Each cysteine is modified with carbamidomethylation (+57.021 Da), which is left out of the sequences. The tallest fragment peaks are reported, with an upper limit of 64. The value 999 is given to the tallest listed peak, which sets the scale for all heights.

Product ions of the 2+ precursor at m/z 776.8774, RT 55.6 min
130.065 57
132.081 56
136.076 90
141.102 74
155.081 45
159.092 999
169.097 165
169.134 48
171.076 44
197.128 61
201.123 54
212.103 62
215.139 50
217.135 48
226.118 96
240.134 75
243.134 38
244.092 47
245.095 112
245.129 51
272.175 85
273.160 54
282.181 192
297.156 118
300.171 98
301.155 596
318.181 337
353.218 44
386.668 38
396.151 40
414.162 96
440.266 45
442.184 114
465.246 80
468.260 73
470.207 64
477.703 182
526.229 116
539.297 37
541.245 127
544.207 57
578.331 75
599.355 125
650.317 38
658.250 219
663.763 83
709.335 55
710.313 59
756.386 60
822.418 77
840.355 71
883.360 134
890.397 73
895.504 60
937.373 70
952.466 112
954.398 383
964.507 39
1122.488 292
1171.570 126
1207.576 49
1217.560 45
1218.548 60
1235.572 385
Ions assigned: 318.181 y2; 599.355 y5; 895.504 y8; 212.103 b2; 414.162 b4; 658.250 b6; 883.360 b8; 954.398 b9; 1122.488 b11; 1235.572 b12; 300.171 y2-H2O; 396.151 b4-H2O; 890.397 b9-CH4SO; 937.373 b9-NH3; 1171.570 b12-CH4SO; 1217.560 b12-H2O; 1218.548 b12-NH3; 1207.576 a12; 141.102 internal AP-CO; 169.097 internal AP; 226.118 internal PQ; 240.134 internal APA; 245.095 internal PM(ox); 282.181 internal PAL; 297.156 internal PQA; 353.218 internal APAL; 465.246 internal PQAPA; 468.260 internal PALW; 470.207 internal PM(ox)PQ; 541.245 internal PM(ox)PQA; 544.207 internal PSDPM(ox); 578.331 internal PQAPAL; 159.092 Imm-W
Possible identities:
* NPSDPM(ox)PQAPALWI (0.70)
* NPSDP(ox)MPQAPALWI (0.25)
Measured neutral mass: 1551.740 Da

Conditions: This one is from Homo sapiens. Enzyme: trypsin. The instrument in this experiment was Orbitrap Fusion Lumos; ions were fragmented by HCD.